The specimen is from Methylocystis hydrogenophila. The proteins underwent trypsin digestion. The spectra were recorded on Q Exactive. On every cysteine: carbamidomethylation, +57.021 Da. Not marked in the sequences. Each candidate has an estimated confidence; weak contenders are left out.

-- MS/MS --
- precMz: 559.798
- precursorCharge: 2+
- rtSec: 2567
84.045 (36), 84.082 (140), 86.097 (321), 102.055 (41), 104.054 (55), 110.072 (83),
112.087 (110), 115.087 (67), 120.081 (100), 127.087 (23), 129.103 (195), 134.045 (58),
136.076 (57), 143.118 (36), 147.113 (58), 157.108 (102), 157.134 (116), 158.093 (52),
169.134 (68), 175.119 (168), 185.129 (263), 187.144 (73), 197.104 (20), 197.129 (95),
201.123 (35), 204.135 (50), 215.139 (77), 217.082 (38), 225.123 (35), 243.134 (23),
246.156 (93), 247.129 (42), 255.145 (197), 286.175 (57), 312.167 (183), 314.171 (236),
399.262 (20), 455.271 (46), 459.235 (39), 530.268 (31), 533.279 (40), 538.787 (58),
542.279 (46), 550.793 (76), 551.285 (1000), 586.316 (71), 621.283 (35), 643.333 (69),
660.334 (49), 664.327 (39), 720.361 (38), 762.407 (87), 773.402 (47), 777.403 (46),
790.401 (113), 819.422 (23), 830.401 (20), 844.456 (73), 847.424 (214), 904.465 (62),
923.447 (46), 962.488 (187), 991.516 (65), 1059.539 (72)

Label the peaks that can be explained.
84.045 -> imm(Q-17), 86.097 -> imm(L/I), 104.054 -> imm(M), 112.087 -> imm(R-17), 120.081 -> imm(F), 157.108 -> y1-18, 158.093 -> y1-17, 175.119 -> y1, 197.104 -> b2-17, 255.145 -> y2-17, 312.167 -> y3-17, 455.271 -> b4, 459.235 -> y4-17, 533.279 -> y5, 550.793 -> p-18^2, 551.285 -> p-17^2, 586.316 -> b5, 643.333 -> b6, 664.327 -> y6, 762.407 -> a7, 777.403 -> y7, 790.401 -> b7, 819.422 -> a8, 830.401 -> b8-17, 847.424 -> b8, 962.488 -> y9

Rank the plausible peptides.
RGQIMGFGPR [confident]

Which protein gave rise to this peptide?
Elongation factor G (LMG27198_11140, A0A9W6LR67, Methylocystis echinoides), residues 617 to 626; the same sequence is also encoded elsewhere (other genes: 2).

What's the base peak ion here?
The signal at m/z 551.285 corresponds to p-17^2, namely the whole peptide after loss of ammonia.

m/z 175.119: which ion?
Identity of m/z 175.119: y1 - the last residue (R), charge 1+.

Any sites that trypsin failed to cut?
Cleavage did not occur after R1; the total is 1.